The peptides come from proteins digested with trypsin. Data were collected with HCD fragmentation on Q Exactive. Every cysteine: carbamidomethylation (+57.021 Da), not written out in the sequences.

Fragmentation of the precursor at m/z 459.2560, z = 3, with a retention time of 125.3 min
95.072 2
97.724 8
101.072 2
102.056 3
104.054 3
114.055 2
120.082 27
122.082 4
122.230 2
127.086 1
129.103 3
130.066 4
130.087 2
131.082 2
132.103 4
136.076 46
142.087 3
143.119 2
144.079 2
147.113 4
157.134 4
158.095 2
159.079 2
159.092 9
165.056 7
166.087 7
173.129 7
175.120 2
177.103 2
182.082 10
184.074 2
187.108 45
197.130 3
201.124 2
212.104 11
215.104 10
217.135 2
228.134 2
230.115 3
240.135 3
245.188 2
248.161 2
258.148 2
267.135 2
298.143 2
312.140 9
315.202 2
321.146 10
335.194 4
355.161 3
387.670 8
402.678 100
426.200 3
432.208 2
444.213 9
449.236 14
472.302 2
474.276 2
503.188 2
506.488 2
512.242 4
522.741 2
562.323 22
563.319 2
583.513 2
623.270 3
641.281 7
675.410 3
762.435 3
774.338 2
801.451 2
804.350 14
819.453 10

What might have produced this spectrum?
DVASALGSLINSTK 99%

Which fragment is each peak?
147.113 y1 | 248.161 y2 | 335.194 y3 | 449.236 y4 | 562.323 y5 | 675.410 y6 | 762.435 y7 | 819.453 y8 | 215.104 b2 | 444.213 b5 | 129.103 y1-18 | 130.087 y1-17 | 159.092 y3-18^2 | 432.208 y4-17 | 801.451 y8-18 | 355.161 b4-18 | 426.200 b5-18 | 187.108 a2 | 258.148 a3 | 212.104 int. ASA-18 | 230.115 int. ASA

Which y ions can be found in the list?
y1, y2, y3, y4, y5, y6, y7 and y8.

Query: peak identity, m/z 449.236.
You are looking at y4 at m/z 449.236, which corresponds to the last 4 residues (NSTK), charge 1+.

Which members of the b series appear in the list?
b2 and b5.